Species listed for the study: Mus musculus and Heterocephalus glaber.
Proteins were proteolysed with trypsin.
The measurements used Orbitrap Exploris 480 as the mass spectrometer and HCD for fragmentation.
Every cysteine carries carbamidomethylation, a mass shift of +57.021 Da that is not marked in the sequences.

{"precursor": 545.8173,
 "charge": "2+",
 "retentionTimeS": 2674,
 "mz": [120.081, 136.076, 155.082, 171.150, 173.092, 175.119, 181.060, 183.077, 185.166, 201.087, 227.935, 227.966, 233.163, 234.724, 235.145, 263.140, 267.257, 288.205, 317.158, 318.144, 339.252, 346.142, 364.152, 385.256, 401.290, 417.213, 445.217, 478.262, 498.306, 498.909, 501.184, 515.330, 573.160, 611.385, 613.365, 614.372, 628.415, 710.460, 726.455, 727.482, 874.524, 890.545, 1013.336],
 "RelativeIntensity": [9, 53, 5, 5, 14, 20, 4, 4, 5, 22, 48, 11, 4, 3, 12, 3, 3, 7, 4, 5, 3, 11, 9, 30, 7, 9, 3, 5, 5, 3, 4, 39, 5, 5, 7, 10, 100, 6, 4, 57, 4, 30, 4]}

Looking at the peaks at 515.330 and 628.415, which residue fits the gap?
They sit 113.085 apart, and that matches leucine or isoleucine (L/I) (residue mass 113.084).

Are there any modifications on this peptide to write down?
No, none.

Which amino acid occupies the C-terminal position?
Arginine, written R.

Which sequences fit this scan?
* EAYVLNIIR [almost certain, 99%]

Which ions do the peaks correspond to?
175.119 (y1+); 288.205 (y2+); 401.290 (y3+); 515.330 (y4+); 628.415 (y5+); 727.482 (y6+); 890.545 (y7+); 201.087 (b2+); 364.152 (b3+); 498.306 (y4-NH3+); 611.385 (y5-NH3+); 710.460 (y6-NH3+); 183.077 (b2-H2O+); 346.142 (b3-H2O+); 173.092 (a2+); 235.145 (YV-CO internal); 263.140 (YV internal); 136.076 (Imm-Y)